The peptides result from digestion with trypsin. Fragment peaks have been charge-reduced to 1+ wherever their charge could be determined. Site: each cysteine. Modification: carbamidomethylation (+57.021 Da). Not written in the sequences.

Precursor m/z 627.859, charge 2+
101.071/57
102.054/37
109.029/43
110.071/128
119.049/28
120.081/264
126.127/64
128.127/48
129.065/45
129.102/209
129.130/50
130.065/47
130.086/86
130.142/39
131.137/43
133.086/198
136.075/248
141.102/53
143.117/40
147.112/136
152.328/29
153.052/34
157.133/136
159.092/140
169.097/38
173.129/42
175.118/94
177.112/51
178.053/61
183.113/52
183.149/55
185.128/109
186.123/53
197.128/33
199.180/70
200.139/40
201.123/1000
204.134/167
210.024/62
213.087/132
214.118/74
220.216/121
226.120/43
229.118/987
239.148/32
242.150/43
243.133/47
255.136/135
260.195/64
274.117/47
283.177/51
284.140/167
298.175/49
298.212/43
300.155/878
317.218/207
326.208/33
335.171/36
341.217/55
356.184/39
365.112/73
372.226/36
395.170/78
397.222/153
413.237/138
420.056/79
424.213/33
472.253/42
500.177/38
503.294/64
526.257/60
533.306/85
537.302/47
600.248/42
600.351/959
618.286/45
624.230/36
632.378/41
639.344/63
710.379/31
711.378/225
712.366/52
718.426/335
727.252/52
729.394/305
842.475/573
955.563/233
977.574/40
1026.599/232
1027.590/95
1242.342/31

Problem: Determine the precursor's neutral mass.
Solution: Mass (neutral) 1253.703 Da, computed as (m/z − 1.00728) × 2.

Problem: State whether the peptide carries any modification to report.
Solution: Negative.

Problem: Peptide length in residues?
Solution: Number of residues: 11.

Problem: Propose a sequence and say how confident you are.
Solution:
#1 DLALLEPWLGK (99%)

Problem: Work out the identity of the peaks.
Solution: Imm-E at 102.054, y(1)-H2O at 129.102, y(1)-NH3 at 130.086, y(1) at 147.112, int(LA-CO) at 157.133, Imm-W at 159.092, int(LA) at 185.128, y(2)-H2O at 186.123, a(2) at 201.123, y(2) at 204.134, b(2) at 229.118, int(LE) at 243.133, int(PW) at 284.140, int(LAL) at 298.212, b(3) at 300.155, y(3) at 317.218, int(PWL) at 397.222, b(4) at 413.237, y(4) at 503.294, y(5) at 600.351, y(6)-H2O at 711.378, y(6)-NH3 at 712.366, y(6) at 729.394, y(7) at 842.475, y(8) at 955.563, y(9) at 1026.599